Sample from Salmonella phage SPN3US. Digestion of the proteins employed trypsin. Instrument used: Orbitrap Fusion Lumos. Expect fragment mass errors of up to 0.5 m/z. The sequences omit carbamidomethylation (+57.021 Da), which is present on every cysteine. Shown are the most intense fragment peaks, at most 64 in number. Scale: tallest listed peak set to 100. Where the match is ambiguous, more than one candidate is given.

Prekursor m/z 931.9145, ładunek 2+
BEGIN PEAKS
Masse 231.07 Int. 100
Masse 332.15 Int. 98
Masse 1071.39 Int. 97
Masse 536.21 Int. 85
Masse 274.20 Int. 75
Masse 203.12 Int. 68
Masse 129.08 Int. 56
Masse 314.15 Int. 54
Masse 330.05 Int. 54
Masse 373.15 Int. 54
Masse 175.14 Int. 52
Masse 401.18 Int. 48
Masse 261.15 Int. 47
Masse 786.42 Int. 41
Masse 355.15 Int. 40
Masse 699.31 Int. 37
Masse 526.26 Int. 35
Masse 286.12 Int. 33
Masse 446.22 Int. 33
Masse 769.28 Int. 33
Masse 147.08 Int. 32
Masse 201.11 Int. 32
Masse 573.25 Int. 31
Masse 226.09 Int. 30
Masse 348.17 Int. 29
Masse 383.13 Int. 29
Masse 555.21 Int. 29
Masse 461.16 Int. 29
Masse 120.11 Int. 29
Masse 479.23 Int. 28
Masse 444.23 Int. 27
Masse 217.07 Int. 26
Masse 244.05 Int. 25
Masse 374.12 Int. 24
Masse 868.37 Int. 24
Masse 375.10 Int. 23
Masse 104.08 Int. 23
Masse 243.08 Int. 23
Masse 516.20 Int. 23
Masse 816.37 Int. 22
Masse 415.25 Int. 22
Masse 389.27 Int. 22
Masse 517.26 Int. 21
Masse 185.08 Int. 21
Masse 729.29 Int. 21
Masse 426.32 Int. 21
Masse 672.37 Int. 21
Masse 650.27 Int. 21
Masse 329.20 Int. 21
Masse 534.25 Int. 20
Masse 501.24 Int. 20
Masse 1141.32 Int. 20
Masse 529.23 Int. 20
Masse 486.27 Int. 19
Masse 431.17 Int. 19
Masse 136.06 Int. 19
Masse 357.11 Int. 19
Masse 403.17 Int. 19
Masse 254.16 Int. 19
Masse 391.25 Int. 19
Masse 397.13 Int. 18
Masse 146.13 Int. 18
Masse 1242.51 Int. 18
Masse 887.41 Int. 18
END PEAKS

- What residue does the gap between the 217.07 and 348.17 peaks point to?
  Measured gap 131.10 versus residue mass 131.04: a match to methionine (M).

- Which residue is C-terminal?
  R (arginine).

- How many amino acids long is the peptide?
  It has 15 residues.

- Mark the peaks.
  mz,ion
175.14,y1 +R
274.20,y2 +V
389.27,y3 +D
526.26,y4 +H
769.28,y6 +NE
868.37,y7 +V
1242.51,y10 +TCL
217.07,b2 +DT
348.17,b3 +M
461.16,b4 +L
330.05,b3-H2O
444.23,b4-NH3
104.08,M immonium

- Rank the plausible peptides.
  1) DTMLCTCLVNEHDVR	confident

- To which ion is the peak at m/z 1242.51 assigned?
  The signal at m/z 1242.51 corresponds to y10, namely the last 10 residues (TCLVNEHDVR), charge 1+.

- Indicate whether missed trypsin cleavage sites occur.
  None were missed.

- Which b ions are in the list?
  b2, b3 and b4.

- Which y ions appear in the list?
  y1, y2, y3, y4, y6, y7 and y10.